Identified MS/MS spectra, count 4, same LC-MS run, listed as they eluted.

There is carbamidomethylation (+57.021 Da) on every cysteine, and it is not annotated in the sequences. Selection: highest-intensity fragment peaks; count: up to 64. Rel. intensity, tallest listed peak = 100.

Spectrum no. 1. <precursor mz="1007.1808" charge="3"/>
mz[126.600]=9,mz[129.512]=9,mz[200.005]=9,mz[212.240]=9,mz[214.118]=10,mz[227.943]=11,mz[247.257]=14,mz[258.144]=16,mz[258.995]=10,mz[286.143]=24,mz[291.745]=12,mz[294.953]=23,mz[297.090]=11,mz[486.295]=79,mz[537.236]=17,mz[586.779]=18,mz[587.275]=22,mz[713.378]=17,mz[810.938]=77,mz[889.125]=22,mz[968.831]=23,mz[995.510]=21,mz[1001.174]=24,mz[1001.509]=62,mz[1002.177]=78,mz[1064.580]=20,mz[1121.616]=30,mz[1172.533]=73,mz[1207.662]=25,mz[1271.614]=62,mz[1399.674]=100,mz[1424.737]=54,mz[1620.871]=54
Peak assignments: a3 at 258.144 | b3 at 286.143 | y4 at 486.295 | b10++ at 537.236 | b11++ at 586.779 | b11++ M+1 at 587.275 | y15++ at 810.938 | parent-H2O+++ at 1001.174 | parent-NH3+++ at 1001.509 | y9 at 1064.580 | y10 at 1121.616 | b11 at 1172.533 | b12 at 1271.614 | b13 at 1399.674 | y13 at 1424.737 | y15 at 1620.871
Proposed sequence: DGLASYNHSQVVQPVTTTGPEHSKPLEK [90%]
Mods: none | Matched intensity: 70% | From protein: Aryl hydrocarbon receptor nuclear translocator (ARNT, P27540) | Location: 517-544 | Protein's organism: Homo sapiens | Precursor neutral mass: 3018.521 Da

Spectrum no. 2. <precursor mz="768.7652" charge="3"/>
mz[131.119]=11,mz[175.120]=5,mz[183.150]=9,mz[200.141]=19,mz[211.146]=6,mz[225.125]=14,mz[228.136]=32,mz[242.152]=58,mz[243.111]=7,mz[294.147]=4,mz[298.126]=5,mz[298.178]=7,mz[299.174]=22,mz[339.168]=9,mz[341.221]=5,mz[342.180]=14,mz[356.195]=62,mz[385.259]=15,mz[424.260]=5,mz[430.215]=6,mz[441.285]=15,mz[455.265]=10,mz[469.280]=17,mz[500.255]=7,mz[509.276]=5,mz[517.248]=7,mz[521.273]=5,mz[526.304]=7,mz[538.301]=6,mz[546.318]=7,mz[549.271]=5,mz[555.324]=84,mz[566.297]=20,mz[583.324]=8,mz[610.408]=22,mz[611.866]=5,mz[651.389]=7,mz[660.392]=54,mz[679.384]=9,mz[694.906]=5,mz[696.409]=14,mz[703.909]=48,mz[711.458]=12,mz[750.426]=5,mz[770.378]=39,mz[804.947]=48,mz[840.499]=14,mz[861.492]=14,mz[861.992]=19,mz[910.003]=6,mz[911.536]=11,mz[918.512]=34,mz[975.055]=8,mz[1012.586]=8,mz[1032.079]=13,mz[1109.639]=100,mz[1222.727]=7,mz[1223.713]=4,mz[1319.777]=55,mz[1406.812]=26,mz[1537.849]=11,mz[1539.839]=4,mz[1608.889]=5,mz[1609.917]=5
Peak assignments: y1 at 175.120 | int(PL-CO) at 183.150 | int(NI-CO) at 200.141 | int(PL) at 211.146 | b2-NH3 at 225.125 | int(NI) at 228.136 | b2 at 242.152 | int(QN) at 243.111 | int(SPL) at 298.178 | int(NLA) at 299.174 | b3-NH3 at 339.168 | int(INL) at 341.221 | int(NIN) at 342.180 | b3 at 356.195 | y3 at 385.259 | int(TPKP) at 424.260 | int(NLAM) at 430.215 | a4 at 441.285 | int(NINL) at 455.265 | b4 at 469.280 | y10-H2O++ at 546.318 | y10++ at 555.324 | b5-NH3 at 566.297 | b5 at 583.324 | y5 at 610.408 | y11++ at 611.866 | y12-H2O++ at 651.389 | y12++ at 660.392 | b6-NH3 at 679.384 | y13-H2O++ at 694.906 | b6 at 696.409 | y13++ at 703.909 | y6 at 711.458 | b7-NH3 at 750.426 | y15++ at 804.947 | y7 at 840.499 | y16++ at 861.492 | y16++ M+1 at 861.992 | y17-NH3++ at 910.003 | y8 at 911.536 | y17++ at 918.512 | y18++ at 975.055 | y9 at 1012.586 | y19++ at 1032.079 | y10 at 1109.639 | y11 at 1222.727 | y12 at 1319.777 | y13 at 1406.812 | y14 at 1537.849 | y15 at 1608.889
Proposed sequence: LQNINLAMSPLPTAETPKPLR [99%]
Mods: none | Matched intensity: 90% | From protein: Hypoxia-inducible factor 1-alpha (HIF1A, Q16665) | Location: 443-463 | Protein's organism: Homo sapiens | Precursor neutral mass: 2303.274 Da

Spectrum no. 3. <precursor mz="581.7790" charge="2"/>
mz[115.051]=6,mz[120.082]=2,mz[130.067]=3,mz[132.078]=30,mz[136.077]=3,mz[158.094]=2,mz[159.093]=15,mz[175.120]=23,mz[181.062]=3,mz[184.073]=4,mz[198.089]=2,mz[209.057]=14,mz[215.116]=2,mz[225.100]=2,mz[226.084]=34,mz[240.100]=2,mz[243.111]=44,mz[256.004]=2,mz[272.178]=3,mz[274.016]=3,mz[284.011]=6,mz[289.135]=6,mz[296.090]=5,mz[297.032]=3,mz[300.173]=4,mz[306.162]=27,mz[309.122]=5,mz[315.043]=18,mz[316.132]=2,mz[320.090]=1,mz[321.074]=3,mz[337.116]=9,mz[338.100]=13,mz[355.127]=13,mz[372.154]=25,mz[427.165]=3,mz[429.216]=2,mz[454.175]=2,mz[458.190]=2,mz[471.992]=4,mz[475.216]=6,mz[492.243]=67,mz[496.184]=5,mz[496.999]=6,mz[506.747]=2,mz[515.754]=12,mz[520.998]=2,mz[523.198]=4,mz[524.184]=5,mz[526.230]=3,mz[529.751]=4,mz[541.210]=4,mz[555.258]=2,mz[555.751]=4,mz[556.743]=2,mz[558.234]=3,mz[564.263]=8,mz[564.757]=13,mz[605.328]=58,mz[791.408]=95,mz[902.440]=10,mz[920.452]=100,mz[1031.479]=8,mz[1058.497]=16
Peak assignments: y1-NH3 at 158.094 | imm(W) at 159.093 | y1 at 175.120 | a2 at 215.116 | b2-H2O at 225.100 | b2-NH3 at 226.084 | b2 at 243.111 | int(WL-CO) at 272.178 | y2-NH3 at 289.135 | int(WL) at 300.173 | y2 at 306.162 | int(EW) at 316.132 | b3-NH3 at 355.127 | b3 at 372.154 | int(EWL) at 429.216 | y3-NH3 at 475.216 | y3 at 492.243 | y7-H2O++ at 515.754 | b4-NH3 at 541.210 | b4 at 558.234 | y4 at 605.328 | y5 at 791.408 | y6-H2O at 902.440 | y6 at 920.452 | y7-NH3 at 1031.479
Proposed sequence: NQEWLWMR [99%]
Mods: none | Matched intensity: 71% | From protein: Aryl hydrocarbon receptor nuclear translocator (ARNT, P27540) | Location: 433-440 | Protein's organism: Homo sapiens | Precursor neutral mass: 1161.543 Da

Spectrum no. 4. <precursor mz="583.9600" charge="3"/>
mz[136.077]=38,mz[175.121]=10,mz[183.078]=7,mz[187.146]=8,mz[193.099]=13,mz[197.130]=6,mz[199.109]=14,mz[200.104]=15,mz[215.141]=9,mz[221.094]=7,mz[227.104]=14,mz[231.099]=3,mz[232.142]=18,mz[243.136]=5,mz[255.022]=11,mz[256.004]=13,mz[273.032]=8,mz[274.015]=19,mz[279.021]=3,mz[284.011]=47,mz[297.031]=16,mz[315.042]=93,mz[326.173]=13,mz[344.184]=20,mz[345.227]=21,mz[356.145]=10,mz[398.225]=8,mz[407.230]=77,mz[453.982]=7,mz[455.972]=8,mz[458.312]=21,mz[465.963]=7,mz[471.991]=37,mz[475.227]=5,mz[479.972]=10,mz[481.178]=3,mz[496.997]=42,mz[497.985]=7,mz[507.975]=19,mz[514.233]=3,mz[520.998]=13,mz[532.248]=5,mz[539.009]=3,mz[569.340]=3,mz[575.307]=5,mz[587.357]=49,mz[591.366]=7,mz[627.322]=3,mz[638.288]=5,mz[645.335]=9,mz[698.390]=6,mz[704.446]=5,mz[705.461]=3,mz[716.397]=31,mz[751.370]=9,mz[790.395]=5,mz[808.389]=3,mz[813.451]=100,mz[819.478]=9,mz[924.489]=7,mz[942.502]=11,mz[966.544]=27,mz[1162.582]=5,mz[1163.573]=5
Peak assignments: imm(Y) at 136.077 | y1 at 175.121 | a2 at 187.146 | int(GY-CO) at 193.099 | b2-H2O at 197.130 | int(EP-CO) at 199.109 | b2 at 215.141 | int(GY) at 221.094 | int(EP) at 227.104 | int(TE) at 231.099 | y2 at 232.142 | int(EL) at 243.136 | b3-H2O at 326.173 | b3 at 344.184 | y3 at 345.227 | int(EPE) at 356.145 | y7-H2O++ at 398.225 | y7++ at 407.230 | y4 at 458.312 | int(TELM) at 475.227 | int(MGYE) at 481.178 | y5-H2O at 569.340 | y5 at 587.357 | b6-H2O at 627.322 | b6 at 645.335 | y6-H2O at 698.390 | y6 at 716.397 | b7 at 808.389 | y7 at 813.451 | y8-H2O at 924.489 | y8 at 942.502 | y10 at 1162.582
Proposed sequence: ITELMGYEPEELLGR [90%]
Mods: none | Matched intensity: 54% | From protein: Hypoxia-inducible factor 1-alpha (HIF1A, Q16665) | Location: 259-273 | Protein's organism: Homo sapiens | Precursor neutral mass: 1748.858 Da

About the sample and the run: The sample under study is from Homo sapiens. The proteins underwent trypsin digestion. The fragments were produced by HCD.